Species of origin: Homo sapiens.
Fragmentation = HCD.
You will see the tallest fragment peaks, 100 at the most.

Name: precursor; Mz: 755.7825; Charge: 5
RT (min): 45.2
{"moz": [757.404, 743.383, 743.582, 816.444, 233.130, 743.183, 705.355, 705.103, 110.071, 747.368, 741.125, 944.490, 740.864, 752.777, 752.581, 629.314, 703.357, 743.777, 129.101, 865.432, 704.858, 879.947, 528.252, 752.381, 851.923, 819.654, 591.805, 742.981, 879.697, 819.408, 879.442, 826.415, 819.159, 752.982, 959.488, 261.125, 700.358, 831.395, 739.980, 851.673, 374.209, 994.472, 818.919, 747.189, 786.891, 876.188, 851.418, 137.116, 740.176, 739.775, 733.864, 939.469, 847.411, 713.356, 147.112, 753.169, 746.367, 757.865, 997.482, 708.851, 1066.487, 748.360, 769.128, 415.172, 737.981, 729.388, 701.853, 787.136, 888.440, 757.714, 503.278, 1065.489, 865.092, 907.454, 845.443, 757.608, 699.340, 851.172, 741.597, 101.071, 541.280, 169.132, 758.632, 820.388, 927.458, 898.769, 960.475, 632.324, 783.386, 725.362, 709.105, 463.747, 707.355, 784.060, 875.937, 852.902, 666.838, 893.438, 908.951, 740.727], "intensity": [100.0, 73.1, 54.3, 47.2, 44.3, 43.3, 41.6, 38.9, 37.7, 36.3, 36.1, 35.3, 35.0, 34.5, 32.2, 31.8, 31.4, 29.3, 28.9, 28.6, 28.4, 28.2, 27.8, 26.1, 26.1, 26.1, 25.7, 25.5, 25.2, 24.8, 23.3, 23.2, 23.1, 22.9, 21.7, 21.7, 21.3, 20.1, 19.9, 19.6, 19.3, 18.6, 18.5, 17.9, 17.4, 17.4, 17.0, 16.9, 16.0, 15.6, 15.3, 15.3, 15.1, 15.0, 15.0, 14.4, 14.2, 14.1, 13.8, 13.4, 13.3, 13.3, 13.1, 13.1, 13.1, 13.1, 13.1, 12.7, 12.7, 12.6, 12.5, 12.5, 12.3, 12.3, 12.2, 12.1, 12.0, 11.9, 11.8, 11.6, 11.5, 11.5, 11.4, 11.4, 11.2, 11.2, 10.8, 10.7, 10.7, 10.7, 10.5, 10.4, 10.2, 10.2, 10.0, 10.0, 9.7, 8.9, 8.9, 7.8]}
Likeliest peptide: M[Oxidation]LLEKDVNPGGKEETPGQRPAVTETHQLAELNEK
Chance of being right: 90%
Competing matches: none
Modifications: oxidation on M1; Chemical formula: C160H264N46O57S; Matched intensity: 45%; Source protein: Serine/arginine repetitive matrix protein 2 (SRRM2, Q9UQ35); Protein's organism: Homo sapiens
Labelled peaks:
m/z 101.071: imm. Q
m/z 110.071: imm. H
m/z 129.101: y1-H2O
m/z 147.112: y1
m/z 233.130: a2
m/z 261.125: b2
m/z 374.209: b3
m/z 463.747: y8-H2O++
m/z 503.278: y4
m/z 541.280: y9++
m/z 591.805: y10++
m/z 632.324: y5
m/z 699.340: b19+++
m/z 703.357: y6
m/z 705.355: b13-H2O++
m/z 742.981: precursor-CH4SO^5
m/z 743.183: precursor-CH4SO^5 M+1
m/z 743.383: precursor-CH4SO^5 M+2
m/z 743.582: precursor-CH4SO^5 M+3
m/z 746.367: b6
m/z 747.368: y13-H2O++
m/z 752.381: precursor-NH3^5
m/z 752.581: precursor-NH3^5 M+1
m/z 752.777: precursor-NH3^5 M+2
m/z 752.982: precursor-NH3^5 M+3
m/z 783.386: y21+++
m/z 816.444: y7
m/z 820.388: b15-H2O++
m/z 826.415: y22+++
m/z 845.443: b7
m/z 865.092: b24+++
m/z 865.432: b24+++ M+1
m/z 898.769: b25+++
m/z 927.458: y8-NH3
m/z 939.469: y26+++
m/z 944.490: y8
m/z 959.488: b8